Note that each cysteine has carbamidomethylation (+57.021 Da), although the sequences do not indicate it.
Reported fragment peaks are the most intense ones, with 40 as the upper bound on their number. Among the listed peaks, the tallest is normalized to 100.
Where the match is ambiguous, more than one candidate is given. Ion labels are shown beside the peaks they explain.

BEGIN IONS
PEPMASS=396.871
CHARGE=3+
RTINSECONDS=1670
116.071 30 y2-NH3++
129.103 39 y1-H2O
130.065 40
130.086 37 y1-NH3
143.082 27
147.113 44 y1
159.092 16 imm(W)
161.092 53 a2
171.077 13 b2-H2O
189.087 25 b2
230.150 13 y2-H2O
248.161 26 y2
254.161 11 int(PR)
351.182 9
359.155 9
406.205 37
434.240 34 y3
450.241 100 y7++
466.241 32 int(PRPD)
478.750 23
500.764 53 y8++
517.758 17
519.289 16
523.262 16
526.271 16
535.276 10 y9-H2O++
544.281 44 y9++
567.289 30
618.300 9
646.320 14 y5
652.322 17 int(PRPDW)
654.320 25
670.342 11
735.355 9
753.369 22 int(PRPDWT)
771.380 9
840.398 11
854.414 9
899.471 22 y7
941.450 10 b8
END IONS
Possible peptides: {"TSTPRPDWTK": "99%"}
Elemental formula: C52H81N15O17
Bonds covered: 7 of 9
Source protein: Translin-associated factor X-interacting protein 1 (TSNAXIP1, Q2TAA8)
Position in protein: 316-325
Protein's organism: Homo sapiens
Neutral mass: 1187.591 Da

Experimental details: This one is from Homo sapiens. Cleavage enzyme: trypsin. For these spectra the fragmentation method was HCD.